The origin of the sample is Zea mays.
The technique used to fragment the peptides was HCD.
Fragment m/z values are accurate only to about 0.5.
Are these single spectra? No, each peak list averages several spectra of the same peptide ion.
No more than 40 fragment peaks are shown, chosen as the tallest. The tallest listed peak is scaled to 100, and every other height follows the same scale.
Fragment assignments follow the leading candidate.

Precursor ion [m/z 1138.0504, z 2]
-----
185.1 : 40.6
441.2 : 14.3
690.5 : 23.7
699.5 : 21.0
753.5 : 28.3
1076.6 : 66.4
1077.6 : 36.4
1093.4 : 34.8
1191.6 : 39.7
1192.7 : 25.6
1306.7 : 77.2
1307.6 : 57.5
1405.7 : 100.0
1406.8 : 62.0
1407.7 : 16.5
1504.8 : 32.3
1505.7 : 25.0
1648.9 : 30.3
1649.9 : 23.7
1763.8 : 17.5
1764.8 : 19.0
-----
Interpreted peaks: 690.5 is y6; 1076.6 is y10; 1191.6 is y11; 1306.7 is y12; 1405.7 is y13; 1504.8 is y14; 1648.9 is y16; 1763.8 is y17; 441.2 is b4; 753.5 is b8-H2O; 185.1 is a2; 1077.6 is y10 iso1; 1192.7 is y11 iso1; 1307.6 is y12 iso1; 1406.8 is y13 iso1; 1505.7 is y14 iso1; 1649.9 is y16 iso1; 1764.8 is y17 iso1
Interpretation: IVVEADGSVVDDGTDLEAVSER (0.90)
Mods: none | Monoisotopic mass: 2274.0863 Da | Intensity explained: 91%